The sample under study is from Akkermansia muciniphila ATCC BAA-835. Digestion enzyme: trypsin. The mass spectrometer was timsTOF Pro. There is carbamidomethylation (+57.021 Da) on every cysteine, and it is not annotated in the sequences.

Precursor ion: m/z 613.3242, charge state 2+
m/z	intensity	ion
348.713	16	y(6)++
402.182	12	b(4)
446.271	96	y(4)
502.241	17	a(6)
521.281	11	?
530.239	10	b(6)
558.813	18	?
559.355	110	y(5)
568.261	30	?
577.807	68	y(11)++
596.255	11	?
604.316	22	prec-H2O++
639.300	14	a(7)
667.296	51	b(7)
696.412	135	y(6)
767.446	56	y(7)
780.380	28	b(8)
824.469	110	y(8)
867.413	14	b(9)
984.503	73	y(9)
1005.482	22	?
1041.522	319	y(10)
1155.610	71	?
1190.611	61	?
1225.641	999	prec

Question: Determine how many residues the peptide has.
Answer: It contains 12 residues.

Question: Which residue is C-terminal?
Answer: Arginine, written R.

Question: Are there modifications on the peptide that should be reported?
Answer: No reportable modification.

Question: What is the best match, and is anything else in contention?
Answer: ALGCGAHLSALR
Certainty: almost certain, 99%